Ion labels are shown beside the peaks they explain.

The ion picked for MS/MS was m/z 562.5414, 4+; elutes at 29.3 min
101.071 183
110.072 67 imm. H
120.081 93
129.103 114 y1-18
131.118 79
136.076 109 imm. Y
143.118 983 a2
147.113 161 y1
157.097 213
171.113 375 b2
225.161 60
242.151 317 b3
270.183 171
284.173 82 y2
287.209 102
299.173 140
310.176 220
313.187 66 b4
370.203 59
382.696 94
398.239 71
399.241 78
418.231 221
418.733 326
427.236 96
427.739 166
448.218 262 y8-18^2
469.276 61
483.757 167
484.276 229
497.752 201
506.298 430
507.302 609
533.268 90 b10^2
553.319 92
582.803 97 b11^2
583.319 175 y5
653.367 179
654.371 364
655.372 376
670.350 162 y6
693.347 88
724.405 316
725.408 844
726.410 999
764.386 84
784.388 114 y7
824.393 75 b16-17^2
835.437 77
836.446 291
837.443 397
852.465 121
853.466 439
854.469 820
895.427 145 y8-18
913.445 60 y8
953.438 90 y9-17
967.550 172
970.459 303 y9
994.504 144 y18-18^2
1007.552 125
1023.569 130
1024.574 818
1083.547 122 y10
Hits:
- GIAAYLHHAMVLGENSGEIHK | 99%
Modified residues: none; Elemental formula: C99H155N29O29S; Theoretical neutral mass: 2246.1266 Da; Mass error: +4.4 ppm; Intensity explained: 28%; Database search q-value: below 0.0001; Species: Methanococcus maripaludis; Order taken from the database: G1-I2, Y5-M10, G17-I19
Looks chimeric with: VGLQAFPVYK (2+, m/z 561.32): b2 157.097, b3 270.183, y2 310.176, b4 398.239, b5 469.276, y4 506.298, y5 653.367, y6 724.405, y7 852.465

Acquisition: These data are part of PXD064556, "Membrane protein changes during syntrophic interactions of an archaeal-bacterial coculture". Species listed for the study: Nitratidesulfovibrio vulgaris str. Hildenborough and Methanococcus maripaludis S2. Sample conditions: treatment: monoculture; material: whole cells; medium: CCMA medium, anaerobic, 37 °C; time: stationary phase. The digestion used trypsin. How were the spectra acquired? On Orbitrap Exploris 480, using HCD.